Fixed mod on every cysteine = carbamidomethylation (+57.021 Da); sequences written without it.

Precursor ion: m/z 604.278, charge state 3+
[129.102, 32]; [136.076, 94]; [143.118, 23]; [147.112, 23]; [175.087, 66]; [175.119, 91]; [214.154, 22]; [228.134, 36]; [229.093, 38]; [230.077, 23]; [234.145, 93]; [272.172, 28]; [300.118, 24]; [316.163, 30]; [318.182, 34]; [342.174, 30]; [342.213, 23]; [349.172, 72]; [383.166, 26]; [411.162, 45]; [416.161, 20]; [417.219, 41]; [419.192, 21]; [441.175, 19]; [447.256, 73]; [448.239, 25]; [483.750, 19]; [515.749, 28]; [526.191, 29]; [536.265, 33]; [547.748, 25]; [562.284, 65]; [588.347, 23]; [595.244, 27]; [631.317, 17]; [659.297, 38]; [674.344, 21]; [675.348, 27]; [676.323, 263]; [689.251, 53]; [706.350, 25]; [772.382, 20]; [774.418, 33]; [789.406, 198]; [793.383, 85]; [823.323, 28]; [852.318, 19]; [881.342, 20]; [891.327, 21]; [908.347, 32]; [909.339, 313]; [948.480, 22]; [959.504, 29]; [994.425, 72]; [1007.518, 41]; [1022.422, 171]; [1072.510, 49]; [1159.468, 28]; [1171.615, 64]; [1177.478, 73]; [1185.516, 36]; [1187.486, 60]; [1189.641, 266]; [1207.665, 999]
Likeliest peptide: SDAHN(deam)YYGILNNVDSK [0.98]
Modified residues: deamidation on N5; Calculated monoisotopic mass: 1809.8170 Da; Organism: Candidatus Nitrosocaldus; Measured neutral mass: 1809.812 Da; Order not shown by the fragments: S1-H4
Labelled peaks: y1+ 147.112, y2+ 234.145, y3+ 349.172, y3++ 175.087, y4+ 448.239, y5+ 562.284, y6+ 676.323, y7+ 789.406, y9+ 959.504, b4+ 411.162, b5+ 526.191, b6+ 689.251, b7+ 852.318, b8+ 909.339, b9+ 1022.422, y1-H2O+ 129.102, y6-NH3+ 659.297, y7-NH3+ 772.382, b8-H2O+ 891.327, a4+ 383.166, a8+ 881.342, a9+ 994.425, immonium Y 136.076

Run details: The sample under study is from Candidatus Nitrosocaldus cavascurensis. Experimental condition: material: cell membrane fraction; medium: freshwater medium with 1 mM ammonium chloride and 1 mM pyruvate; setting: bioreactor batch culture at 68 °C, pH 7.0; extract: n-dodecyl-beta-D-maltoside solubilized membrane proteins, blue-native PAGE gel bands. Protein digestion was performed with trypsin. Note that the instrument was Q Exactive HF. Note that fragments of known charge are reported as if singly charged.